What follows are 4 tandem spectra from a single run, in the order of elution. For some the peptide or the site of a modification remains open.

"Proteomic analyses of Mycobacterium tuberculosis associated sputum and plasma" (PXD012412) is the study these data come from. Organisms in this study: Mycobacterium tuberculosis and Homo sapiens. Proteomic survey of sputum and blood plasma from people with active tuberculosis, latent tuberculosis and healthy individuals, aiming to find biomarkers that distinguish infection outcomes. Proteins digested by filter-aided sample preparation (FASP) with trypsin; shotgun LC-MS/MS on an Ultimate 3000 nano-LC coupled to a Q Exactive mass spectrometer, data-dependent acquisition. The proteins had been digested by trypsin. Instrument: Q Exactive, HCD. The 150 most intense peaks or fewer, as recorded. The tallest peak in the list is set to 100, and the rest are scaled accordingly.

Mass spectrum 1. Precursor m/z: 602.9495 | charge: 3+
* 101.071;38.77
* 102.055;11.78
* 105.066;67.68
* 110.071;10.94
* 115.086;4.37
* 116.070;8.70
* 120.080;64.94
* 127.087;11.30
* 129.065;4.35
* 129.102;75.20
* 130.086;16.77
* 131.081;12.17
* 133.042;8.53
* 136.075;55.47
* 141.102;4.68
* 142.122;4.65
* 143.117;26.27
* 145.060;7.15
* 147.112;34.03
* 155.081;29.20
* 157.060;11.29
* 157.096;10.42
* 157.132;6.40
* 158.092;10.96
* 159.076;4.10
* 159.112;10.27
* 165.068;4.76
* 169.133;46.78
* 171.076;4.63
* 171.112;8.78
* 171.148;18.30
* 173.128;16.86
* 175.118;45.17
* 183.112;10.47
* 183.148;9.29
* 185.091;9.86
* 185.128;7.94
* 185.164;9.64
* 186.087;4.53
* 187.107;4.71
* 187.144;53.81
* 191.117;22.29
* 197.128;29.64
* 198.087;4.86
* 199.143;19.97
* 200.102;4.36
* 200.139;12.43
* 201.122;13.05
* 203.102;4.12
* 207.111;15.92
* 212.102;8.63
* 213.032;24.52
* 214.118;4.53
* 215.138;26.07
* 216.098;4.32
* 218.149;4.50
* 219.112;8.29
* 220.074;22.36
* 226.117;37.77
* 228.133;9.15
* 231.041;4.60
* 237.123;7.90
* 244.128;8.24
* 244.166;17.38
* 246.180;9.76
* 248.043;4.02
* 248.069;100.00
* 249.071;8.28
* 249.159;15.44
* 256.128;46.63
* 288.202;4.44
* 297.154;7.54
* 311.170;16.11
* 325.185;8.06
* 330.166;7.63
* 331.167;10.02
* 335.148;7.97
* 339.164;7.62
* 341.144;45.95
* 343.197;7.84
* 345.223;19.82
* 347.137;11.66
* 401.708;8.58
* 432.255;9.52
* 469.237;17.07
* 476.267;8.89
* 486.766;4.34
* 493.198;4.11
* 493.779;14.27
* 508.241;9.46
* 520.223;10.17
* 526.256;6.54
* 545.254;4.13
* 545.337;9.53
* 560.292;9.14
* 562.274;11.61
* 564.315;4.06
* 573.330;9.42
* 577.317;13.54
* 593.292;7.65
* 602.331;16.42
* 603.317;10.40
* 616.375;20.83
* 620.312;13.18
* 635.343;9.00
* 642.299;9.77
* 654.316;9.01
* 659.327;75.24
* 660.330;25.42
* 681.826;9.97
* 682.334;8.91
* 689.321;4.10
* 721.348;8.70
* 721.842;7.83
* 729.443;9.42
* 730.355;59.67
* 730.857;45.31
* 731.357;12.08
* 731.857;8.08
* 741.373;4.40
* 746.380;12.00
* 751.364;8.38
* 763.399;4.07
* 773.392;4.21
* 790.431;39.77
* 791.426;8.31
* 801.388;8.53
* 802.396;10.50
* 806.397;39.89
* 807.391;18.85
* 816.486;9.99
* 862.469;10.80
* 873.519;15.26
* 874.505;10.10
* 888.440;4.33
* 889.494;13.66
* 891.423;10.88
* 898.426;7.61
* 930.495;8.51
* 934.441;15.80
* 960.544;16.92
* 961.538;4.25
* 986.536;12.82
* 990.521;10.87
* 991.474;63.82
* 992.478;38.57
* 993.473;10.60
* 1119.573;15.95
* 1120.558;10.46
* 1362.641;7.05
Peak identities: no assignments
Leading candidate: no confident match

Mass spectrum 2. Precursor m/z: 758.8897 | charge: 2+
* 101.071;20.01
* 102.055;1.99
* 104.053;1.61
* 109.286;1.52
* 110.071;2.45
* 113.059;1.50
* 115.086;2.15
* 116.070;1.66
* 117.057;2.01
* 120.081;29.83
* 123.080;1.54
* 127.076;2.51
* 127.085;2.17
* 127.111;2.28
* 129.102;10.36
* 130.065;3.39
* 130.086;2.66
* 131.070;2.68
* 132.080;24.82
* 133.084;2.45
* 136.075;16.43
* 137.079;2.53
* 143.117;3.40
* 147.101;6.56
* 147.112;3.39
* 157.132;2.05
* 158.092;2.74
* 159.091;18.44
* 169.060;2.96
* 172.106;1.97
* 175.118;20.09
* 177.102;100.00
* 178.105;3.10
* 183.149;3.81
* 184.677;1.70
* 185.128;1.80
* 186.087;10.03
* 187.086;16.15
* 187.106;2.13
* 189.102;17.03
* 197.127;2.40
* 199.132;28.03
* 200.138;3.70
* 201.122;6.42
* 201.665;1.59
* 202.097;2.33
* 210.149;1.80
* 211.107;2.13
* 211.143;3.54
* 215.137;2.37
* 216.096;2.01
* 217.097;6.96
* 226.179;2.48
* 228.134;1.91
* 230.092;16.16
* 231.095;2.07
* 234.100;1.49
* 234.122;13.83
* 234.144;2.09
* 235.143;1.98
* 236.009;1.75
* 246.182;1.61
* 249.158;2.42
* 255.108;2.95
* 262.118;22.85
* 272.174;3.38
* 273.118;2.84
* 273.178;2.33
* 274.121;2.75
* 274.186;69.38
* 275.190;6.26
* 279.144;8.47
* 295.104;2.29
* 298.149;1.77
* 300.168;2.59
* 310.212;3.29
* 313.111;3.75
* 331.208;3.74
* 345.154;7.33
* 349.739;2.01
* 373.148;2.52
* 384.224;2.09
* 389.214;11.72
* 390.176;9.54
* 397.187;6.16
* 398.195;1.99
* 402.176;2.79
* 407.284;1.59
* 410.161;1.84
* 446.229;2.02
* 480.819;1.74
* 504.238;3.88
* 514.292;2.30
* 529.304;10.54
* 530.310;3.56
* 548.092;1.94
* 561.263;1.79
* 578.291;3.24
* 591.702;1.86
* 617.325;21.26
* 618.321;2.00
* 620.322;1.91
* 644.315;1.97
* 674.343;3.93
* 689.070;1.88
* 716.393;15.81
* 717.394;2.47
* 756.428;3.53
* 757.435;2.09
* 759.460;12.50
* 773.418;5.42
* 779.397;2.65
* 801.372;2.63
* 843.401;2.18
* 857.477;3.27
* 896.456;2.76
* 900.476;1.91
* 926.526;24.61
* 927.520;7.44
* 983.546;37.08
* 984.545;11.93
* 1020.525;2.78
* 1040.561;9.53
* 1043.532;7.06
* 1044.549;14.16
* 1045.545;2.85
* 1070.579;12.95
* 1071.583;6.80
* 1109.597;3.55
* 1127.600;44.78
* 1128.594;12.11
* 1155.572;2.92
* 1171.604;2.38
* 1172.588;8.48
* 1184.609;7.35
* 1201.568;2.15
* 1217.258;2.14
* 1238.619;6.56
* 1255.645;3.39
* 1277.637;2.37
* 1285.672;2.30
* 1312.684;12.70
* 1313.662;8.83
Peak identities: no assignments
Leading candidate: no confident match

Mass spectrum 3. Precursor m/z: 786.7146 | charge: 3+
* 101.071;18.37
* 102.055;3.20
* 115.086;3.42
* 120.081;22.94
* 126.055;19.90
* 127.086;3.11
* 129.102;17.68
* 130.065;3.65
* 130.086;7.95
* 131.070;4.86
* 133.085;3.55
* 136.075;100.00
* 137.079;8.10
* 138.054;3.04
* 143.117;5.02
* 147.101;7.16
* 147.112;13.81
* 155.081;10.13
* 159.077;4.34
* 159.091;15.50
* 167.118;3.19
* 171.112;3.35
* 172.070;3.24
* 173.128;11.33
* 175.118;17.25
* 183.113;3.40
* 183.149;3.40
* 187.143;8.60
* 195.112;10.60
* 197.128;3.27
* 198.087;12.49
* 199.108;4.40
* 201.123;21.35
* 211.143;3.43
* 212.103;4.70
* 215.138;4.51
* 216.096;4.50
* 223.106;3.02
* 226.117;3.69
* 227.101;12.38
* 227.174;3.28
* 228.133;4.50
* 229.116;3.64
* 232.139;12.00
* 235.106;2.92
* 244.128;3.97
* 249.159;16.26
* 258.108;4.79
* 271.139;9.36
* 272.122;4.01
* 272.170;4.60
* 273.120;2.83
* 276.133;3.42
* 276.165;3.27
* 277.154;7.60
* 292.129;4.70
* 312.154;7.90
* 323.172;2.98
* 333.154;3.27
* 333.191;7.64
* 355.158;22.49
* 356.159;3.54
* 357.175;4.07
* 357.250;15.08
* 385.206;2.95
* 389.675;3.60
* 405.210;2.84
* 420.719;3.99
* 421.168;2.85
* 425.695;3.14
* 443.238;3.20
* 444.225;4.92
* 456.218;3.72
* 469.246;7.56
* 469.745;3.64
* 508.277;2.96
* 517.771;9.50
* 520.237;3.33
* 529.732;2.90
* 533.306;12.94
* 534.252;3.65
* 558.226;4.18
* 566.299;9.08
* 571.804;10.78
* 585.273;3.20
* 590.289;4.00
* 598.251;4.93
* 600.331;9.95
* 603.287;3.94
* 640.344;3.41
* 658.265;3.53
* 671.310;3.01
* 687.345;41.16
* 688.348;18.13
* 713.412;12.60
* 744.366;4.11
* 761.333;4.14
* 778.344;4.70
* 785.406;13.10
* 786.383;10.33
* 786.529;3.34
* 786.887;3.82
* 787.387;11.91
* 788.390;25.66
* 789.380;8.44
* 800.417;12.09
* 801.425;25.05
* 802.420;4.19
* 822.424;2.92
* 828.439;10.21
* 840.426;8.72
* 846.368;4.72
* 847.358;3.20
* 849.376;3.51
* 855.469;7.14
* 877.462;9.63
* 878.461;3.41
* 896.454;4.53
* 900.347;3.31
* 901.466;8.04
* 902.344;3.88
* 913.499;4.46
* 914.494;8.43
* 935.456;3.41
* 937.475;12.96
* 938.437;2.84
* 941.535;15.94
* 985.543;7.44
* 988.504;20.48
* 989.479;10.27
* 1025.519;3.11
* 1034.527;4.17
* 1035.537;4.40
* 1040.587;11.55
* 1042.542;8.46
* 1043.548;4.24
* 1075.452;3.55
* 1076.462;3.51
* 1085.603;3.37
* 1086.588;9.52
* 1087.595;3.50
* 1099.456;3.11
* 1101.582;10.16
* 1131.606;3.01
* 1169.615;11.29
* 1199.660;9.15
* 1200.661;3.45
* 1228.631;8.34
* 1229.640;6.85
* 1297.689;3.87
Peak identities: 147.112 y1+ +K; 333.191 y2+ +W; 590.289 y4+ +EQ; 687.345 y5+ +P; 788.390 y6+ +T; 901.466 y7+ +L; 988.504 y8+ +S; 1101.582 y9+ +L; 216.096 b2+ +QS; 778.344 b6+; 389.675 b6++; 849.376 b7+ +A; 129.102 y1-H2O+; 130.086 y1-NH3+; 443.238 y3-H2O+; 444.225 y3-NH3+; 198.087 b2-H2O+; 598.251 b5-NH3+; 101.071 a1+; 355.158 int. PEQ; 102.055 immonium E; 136.075 immonium Y; 159.091 immonium W; 137.079 immonium Y M+1; 356.159 int. PEQ M+1; 688.348 y5+ M+1
Leading candidate: QSNNK(carb)YAASSYLSLTPEQWK
Assignment confidence: moderate

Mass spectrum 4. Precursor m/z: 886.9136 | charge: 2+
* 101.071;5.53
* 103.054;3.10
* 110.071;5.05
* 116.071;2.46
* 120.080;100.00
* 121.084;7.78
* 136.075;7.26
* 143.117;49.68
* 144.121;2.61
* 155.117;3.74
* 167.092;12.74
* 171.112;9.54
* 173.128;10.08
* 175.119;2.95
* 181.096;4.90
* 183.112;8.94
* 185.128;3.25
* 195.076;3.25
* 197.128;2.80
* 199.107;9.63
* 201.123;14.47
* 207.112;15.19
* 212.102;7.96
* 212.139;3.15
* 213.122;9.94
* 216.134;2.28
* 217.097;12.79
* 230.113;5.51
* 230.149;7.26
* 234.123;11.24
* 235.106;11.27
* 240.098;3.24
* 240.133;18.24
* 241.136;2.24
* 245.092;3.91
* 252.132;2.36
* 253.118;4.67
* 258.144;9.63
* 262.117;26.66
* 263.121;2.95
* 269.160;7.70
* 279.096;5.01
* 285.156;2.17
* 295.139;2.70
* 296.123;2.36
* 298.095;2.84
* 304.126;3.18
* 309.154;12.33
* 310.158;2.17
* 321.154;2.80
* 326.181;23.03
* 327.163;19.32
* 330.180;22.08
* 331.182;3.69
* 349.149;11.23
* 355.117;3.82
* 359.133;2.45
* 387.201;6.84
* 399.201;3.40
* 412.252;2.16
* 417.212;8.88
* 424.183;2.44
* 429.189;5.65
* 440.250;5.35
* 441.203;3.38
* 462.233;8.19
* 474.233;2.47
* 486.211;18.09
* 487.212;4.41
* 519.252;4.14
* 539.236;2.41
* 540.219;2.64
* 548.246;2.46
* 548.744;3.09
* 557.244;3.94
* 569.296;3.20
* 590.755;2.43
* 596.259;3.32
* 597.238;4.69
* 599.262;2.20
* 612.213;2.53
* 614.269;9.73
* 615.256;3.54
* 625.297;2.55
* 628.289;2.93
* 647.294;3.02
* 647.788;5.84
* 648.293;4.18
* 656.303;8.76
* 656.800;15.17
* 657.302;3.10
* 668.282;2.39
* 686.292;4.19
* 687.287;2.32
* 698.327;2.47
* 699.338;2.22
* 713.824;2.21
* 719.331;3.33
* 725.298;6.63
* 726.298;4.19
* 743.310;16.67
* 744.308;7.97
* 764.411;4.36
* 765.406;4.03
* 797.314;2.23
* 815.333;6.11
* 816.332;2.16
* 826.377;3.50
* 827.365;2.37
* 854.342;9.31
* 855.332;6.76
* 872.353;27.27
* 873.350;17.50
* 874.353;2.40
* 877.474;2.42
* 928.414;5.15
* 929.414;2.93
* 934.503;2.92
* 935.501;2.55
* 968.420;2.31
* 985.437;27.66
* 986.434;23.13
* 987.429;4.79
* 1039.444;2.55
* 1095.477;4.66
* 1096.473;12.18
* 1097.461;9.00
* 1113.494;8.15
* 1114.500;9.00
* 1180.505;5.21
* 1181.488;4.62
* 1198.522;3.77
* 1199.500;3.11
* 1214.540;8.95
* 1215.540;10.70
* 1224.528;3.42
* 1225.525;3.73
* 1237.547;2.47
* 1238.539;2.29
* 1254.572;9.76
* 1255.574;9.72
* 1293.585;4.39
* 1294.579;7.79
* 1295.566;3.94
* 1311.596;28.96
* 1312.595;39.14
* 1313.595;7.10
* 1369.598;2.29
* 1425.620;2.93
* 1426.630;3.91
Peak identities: 326.181 y2+ +H(cam)I; 486.211 y3+ +C(cam); 614.269 y4+ +Q; 743.310 y5+ +E; 872.353 y6+ +E; 985.437 y7+ +L; 1113.494 y8+ +Q; 1214.540 y9+ +T; 1311.596 y10+ +P; 656.303 y10++; 201.123 b2+ +LS; 462.233 b4+ +FN; 596.259 y4-H2O+; 597.238 y4-NH3+; 725.298 y5-H2O+; 854.342 y6-H2O+; 855.332 y6-NH3+; 1095.477 y8-H2O+; 1096.473 y8-NH3+; 548.246 y8-H2O++; 599.262 y9-NH3++; 1293.585 y10-H2O+; 1294.579 y10-NH3+; 647.294 y10-H2O++; 647.788 y10-NH3++; 183.112 b2-H2O+; 330.180 b3-H2O+; 173.128 a2+; 171.112 int. PT-CO; 181.096 int. PT-H2O; 199.107 int. PT; 207.112 int. SF-CO; 212.102 int. NP; 217.097 int. SF-H2O; 230.113 int. TQ; 234.123 int. FN-CO; 235.106 int. SF; 262.117 int. FN; 309.154 int. PTQ-H2O; 327.163 int. PTQ; 349.149 int. SFN; 355.117 int. C(cam)H(cam); 440.250 int. PTQL; 612.213 int. EQC(cam)H(cam); 101.071 immonium Q; 110.071 immonium H; 120.080 immonium F; 121.084 immonium F M+1; 263.121 int. FN M+1; 310.158 int. PTQ-H2O M+1; 331.182 b3-H2O+ M+1; 487.212 y3+ M+1; 548.744 y8-H2O++ M+1; 648.293 y10-NH3++ M+1; 726.298 y5-H2O+ M+1; 744.308 y5+ M+1; 873.350 y6+ M+1; 874.353 y6+ M+2; 986.434 y7+ M+1; 987.429 y7+ M+2; 1114.500 y8+ M+1; 1215.540 y9+ M+1; 1312.595 y10+ M+1; 1313.595 y10+ M+2
Leading candidate: LSFNPTQLEEQC(cam)H(cam)I
Assignment confidence: moderate